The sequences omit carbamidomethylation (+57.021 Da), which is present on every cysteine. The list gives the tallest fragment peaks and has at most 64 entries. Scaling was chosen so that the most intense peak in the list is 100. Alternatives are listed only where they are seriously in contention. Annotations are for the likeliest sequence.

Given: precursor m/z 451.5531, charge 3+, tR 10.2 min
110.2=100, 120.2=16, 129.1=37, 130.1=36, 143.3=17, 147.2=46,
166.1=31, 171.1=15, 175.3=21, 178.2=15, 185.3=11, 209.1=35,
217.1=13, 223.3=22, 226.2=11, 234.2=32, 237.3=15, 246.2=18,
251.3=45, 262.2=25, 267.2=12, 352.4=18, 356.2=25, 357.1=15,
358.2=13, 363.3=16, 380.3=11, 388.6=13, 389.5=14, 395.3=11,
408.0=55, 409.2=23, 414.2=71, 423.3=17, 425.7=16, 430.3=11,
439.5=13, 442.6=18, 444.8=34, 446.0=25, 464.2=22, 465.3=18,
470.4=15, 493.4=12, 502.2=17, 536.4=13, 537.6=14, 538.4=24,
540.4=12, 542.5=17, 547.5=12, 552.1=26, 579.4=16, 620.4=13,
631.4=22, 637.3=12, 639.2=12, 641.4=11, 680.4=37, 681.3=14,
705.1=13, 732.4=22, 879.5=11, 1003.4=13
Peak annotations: 147.2 = y1, 262.2 = y2, 363.3 = y3, 464.2 = y4, 579.4 = y5, 680.4 = y6, 444.8 = y8(2+), 1003.4 = y9, 502.2 = y9(2+), 552.1 = y10(2+), 620.4 = y11(2+), 414.2 = y11(3+), 251.3 = b2, 536.4 = b5, 129.1 = y1-18, 223.3 = a2, 110.2 = Imm-H, 681.3 = y6 iso1
Likeliest peptide: LHVDAHTDTTDK [99%]
Mods: none
Chemical formula: C56H89N17O22
Calculated monoisotopic mass: 1351.6368 Da
Precursor error: +0.5 ppm
Matched intensity: 41%
Cleavages seen: 11 of 11
Protein match: Guanidino acid hydrolase, mitochondrial (AGMAT, Q9BSE5)
Peptide ends: one end was not made by the enzyme
Residues the ladder does not order: none

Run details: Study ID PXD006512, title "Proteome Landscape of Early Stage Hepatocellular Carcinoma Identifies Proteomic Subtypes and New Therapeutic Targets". Organism of origin: Homo sapiens. The enzyme used for digestion was trypsin. Which instrument and fragmentation? Orbitrap Fusion and HCD. Expect fragment mass errors of up to 0.5 m/z.